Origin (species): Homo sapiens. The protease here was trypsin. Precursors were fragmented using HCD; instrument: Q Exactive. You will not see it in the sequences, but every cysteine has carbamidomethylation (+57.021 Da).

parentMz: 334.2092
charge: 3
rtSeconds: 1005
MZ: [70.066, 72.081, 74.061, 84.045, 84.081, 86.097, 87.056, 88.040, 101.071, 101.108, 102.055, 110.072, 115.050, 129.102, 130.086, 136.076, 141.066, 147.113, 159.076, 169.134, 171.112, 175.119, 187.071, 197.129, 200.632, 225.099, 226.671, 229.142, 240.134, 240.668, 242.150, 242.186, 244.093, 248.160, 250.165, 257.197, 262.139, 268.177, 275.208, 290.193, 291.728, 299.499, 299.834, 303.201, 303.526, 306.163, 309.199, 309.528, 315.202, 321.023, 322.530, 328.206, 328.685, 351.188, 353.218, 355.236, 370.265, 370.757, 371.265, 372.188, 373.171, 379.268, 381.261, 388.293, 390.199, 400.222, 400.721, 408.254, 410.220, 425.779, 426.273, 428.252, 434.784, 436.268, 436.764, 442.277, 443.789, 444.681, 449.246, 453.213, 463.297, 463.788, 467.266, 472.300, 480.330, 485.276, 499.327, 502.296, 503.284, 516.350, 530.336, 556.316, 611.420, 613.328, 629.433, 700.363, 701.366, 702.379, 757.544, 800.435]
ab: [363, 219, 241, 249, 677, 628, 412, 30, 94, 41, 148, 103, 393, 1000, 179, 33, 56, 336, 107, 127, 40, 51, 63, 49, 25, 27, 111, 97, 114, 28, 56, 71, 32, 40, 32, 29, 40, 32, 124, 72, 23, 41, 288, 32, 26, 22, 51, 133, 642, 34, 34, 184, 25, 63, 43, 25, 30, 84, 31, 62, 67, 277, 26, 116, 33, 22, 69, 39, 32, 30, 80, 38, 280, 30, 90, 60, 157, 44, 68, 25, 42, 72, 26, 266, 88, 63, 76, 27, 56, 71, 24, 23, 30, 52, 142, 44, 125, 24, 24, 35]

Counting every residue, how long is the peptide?
It contains 9 residues.

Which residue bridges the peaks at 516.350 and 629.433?
That is a gap of 113.083, so it matches leucine or isoleucine (L/I) (residue mass 113.084).

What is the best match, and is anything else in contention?
GGEKLQIKK (0.99)

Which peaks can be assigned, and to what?
y1+ +K (147.113), y1++ (74.061), y2+ +K (275.208), y3+ +I (388.293), y4+ +Q (516.350), y5+ +L (629.433), y6++ +K (379.268), y7++ +E (443.789), y8++ +G (472.300), y8+++ (315.202), b2+ +GG (115.050), b3+ +E (244.093), b4+ +K (372.188), b5+ +L (485.276), b6+ +Q (613.328), y1-H2O+ (129.102), y1-NH3+ (130.086), y2-H2O+ (257.197), y3-NH3+ (371.265), y4-NH3+ (499.327), y4-NH3++ (250.165), y6-NH3++ (370.757), y7-H2O++ (434.784), y8-H2O++ (463.297), y8-NH3++ (463.788), b5-H2O+ (467.266), a2+ (87.056), precursor-H2O+++ (328.206), internal LQI (355.236), internal GEKL (428.252), imm. E-H2O (84.045), imm. K-NH3 (84.081), imm. L/I (86.097), imm. Q (101.071), imm. K (101.108), imm. E (102.055)